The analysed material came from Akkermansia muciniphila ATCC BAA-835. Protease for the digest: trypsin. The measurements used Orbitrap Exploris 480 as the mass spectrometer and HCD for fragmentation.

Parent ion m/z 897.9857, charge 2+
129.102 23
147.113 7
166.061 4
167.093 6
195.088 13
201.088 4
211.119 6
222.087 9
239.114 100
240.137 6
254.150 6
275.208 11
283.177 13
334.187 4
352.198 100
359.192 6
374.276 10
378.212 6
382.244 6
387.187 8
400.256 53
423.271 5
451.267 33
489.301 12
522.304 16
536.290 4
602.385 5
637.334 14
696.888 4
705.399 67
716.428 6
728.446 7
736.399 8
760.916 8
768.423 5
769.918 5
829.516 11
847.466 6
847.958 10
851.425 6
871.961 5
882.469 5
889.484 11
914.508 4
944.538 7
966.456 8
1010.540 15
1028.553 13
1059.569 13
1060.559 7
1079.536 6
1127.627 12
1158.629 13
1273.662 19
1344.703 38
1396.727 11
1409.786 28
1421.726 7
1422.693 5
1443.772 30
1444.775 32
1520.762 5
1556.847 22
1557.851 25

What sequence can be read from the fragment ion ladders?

The precursor m/z of 897.9857 at charge 2+ translates to a neutral mass of 1793.957 Da.

The y series is read from the C-terminus and starts from water plus a proton (19.018):
y1 147.113: +128.095 = K
y2 275.208: +128.095 = K
y3 374.276: +99.068 = V
y4 489.301: +115.025 = D
y5 602.385: +113.084 = L/I
y6 716.428: +114.043 = N
y7 829.516: +113.088 = L/I
y8 944.538: +115.022 = D
y9 1059.569: +115.031 = D
y10 1158.629: +99.060 = V
y11 1273.662: +115.033 = D
y12 1344.703: +71.041 = A
y13 1443.772: +99.069 = V
y14 1556.847: +113.075 = L/I
Whole peptide (MH+) minus the last y ion: 238.12 = a gap that fits H + T (order open)

From the N-terminus, the b series, with one proton (1.007) as its origin:
b2 239.114: +238.107 = a gap that fits H + T (order open)
b3 352.198: +113.084 = L/I
b4 451.267: +99.069 = V
b5 522.304: +71.037 = A
b6 637.334: +115.030 = D
b7 736.399: +99.065 = V
b8 851.425: +115.026 = D
b9 966.456: +115.031 = D
b10 1079.536: +113.080 = L/I
b? 1520.762: +441.226 = a gap of unknown composition
Between the last b ion and the whole peptide (MH+ - H2O): 256.19 = a gap consistent with K + K

Together the steps give <gap 238.107>LVADVDDLNLDVKK, with each open stretch written as its mass. Mass does not tell L from I, so L stands for either.

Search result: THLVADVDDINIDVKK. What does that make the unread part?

238.107 = TH (calculated 238.107)
The whole peptide comes to 1793.952 Da, against 1793.957 measured.

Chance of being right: 99%
Marked peaks: y1-H2O (129.102), y1 (147.113), a2 (211.119), b2 (239.114), y2 (275.208), b3-H2O (334.187), b3 (352.198), y3 (374.276), a4 (423.271), b4 (451.267), y4 (489.301), b5 (522.304), y5 (602.385), b6 (637.334), y6 (716.428), b7 (736.399), y14-H2O²⁺ (769.918), y7 (829.516), y15²⁺ (847.466), b8 (851.425), y8 (944.538), b9 (966.456), y9 (1059.569), b10 (1079.536), y10 (1158.629), y11 (1273.662), y12 (1344.703), y13 (1443.772), y13 isotope (1444.775), b14 (1520.762), y14 (1556.847), y14 isotope (1557.851)